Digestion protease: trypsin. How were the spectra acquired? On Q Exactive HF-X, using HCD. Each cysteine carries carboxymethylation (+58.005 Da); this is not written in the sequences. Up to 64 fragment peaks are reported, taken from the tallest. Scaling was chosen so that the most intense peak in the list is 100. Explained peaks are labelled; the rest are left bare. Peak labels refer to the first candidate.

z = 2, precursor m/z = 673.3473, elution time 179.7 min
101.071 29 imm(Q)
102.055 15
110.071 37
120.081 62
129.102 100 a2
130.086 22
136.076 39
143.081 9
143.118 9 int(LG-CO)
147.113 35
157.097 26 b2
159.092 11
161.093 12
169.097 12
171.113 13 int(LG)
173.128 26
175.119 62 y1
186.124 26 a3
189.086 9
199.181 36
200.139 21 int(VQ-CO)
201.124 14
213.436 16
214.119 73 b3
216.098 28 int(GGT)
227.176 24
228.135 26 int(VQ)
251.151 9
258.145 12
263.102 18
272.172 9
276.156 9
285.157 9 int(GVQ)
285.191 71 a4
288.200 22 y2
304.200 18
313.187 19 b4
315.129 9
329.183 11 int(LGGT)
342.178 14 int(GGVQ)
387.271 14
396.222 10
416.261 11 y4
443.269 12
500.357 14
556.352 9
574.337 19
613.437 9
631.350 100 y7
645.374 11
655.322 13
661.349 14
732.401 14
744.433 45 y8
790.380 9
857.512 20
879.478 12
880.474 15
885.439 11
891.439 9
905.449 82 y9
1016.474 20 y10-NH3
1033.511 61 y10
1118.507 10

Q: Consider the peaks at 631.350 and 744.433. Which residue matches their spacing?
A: The gap equals 113.083 and corresponds to leucine or isoleucine (L/I), which has a residue mass of 113.084.

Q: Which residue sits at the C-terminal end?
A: Residue: arginine (R).

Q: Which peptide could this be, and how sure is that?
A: {"VGGVQCLGGTGALR": 0.99}

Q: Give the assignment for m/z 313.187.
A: The ion b4 accounts for m/z 313.187: the first 4 residues (VGGV), charge 1+.

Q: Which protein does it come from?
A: Aspartate aminotransferase (GOT1, F7HWA1, Callithrix jacchus), residues 123 to 136.

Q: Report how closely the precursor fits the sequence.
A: From the calculated m/z, 673.3483, an error of -1.4 ppm follows.